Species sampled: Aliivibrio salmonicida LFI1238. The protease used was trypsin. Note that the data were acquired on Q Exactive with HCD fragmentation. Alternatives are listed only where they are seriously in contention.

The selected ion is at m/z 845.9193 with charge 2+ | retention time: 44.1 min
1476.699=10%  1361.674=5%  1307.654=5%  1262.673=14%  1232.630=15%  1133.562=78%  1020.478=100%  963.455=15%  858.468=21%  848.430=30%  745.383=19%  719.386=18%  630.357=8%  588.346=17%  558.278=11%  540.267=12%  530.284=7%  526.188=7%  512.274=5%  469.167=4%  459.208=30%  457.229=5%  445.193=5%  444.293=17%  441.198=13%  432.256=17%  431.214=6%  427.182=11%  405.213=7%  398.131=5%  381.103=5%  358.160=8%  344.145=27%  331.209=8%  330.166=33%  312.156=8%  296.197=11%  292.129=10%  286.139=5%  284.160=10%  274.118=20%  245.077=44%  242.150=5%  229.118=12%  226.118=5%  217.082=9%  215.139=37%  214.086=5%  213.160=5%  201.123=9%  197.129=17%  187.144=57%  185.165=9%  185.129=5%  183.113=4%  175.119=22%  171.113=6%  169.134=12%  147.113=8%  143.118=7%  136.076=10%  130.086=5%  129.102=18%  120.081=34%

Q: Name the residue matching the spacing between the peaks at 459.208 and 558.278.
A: The peaks are 99.070 apart, matching valine (V) with residue mass 99.068.

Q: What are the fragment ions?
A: y1 +R at 175.119, y3 +GV at 331.209, y4 +T at 432.256, y6 +GV at 588.346, y7 +M at 719.386, y8 +E at 848.430, y9 +D at 963.455, y10 +G at 1020.478, y11 +L at 1133.562, y12 +V at 1232.630, y13 +E at 1361.674, y14 +D at 1476.699, b2 +TL at 215.139, b3 +D at 330.166, b4 +E at 459.208, b5 +V at 558.278, b2-H2O at 197.129, b3-H2O at 312.156, b4-H2O at 441.198, b5-H2O at 540.267, a2 at 187.144, a4 at 431.214, a5 at 530.284, int. LG-CO at 143.118, int. LG at 171.113, int. VT-H2O at 183.113, int. VL-CO at 185.165, int. VT at 201.123, int. VL at 213.160, int. DE-CO at 217.082, int. LD at 229.118, int. DE at 245.077, int. LGD at 286.139, int. DEV at 344.145, int. LDE at 358.160, int. LDEV at 457.229

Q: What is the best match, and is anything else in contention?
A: TLDEVLGDEMGVTGVR
Posterior probability: 99%